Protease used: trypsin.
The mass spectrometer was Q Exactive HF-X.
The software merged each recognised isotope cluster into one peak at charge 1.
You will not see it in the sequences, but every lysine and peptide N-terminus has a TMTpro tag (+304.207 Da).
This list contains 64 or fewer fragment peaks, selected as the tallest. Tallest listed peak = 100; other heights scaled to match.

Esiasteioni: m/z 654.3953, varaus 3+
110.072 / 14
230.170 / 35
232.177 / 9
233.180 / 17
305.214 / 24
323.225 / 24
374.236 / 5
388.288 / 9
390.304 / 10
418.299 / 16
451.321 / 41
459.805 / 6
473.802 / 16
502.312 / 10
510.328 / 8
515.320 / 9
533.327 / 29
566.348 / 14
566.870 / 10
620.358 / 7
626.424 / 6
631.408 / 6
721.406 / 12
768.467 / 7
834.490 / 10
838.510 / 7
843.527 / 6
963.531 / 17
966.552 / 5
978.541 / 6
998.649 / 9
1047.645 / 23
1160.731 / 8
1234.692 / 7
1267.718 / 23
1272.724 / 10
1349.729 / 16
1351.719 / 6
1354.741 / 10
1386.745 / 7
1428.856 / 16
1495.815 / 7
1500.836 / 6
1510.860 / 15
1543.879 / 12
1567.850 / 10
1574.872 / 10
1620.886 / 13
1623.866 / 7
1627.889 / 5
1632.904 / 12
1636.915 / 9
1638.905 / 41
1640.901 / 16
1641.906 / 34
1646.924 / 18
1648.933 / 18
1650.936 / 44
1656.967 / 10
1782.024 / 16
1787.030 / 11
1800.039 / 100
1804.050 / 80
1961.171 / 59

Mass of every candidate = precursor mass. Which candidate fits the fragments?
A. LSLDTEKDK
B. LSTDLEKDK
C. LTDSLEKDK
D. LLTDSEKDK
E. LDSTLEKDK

Result: E, LDSTLEKDK. Series b and y, matched ions: 8 for A, 9 for B, 9 for C, 8 for D and 12 for E.

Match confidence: near certain, 99%
Annotated peaks: 305.214: tag ion, 390.304: a1, 418.299: b1, 451.321: y1, 515.320: b2-H2O, 533.327: b2, 566.348: y2, 620.358: b3, 721.406: b4, 834.490: b5, 963.531: b6, 998.649: y3, 1428.856: y7, 1510.860: b8, 1543.879: y8, 1961.171: parent